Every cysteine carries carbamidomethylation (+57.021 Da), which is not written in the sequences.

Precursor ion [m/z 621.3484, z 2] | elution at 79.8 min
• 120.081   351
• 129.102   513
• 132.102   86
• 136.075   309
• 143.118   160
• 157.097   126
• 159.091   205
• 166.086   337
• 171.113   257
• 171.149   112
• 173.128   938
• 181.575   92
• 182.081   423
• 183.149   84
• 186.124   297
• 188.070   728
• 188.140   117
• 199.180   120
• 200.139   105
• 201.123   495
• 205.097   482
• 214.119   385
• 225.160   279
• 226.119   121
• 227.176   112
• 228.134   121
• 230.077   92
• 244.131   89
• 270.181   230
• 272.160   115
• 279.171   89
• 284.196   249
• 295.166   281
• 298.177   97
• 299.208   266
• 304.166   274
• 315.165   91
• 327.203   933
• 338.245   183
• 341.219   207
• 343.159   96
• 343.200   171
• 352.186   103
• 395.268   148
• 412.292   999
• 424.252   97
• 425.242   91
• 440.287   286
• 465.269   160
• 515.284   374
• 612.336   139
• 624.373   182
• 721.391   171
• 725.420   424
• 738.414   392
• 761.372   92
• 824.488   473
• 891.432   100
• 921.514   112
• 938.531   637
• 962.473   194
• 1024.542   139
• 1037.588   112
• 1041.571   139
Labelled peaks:
205.10 y1
304.17 y2
1041.57 y9
201.12 b2
272.16 b3
515.28 b5
612.34 b6
725.42 b7
824.49 b8
938.53 b9
1037.59 b10
1024.54 y9-NH3
921.51 b9-NH3
173.13 a2
299.21 internal-VAK
315.17 internal-AKD
327.20 internal-IVN
424.25 internal-PIVN
425.24 internal-DPIV
159.09 W immonium
Assignment: TVAKDPIVNVW (99%)
Mods: none | Monoisotopic mass: 1240.6816 Da | Error: +0.5 ppm | Explained intensity: 40% | Bonds covered: 8 of 10 | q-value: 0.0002 | Protein's organism: Homo sapiens | Observed mass: 1240.682 Da

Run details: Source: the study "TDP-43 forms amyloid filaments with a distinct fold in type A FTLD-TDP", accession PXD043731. Sampled organism(s): Homo sapiens. Protease for the digest: chymotrypsin. These are HCD spectra acquired on Orbitrap Eclipse.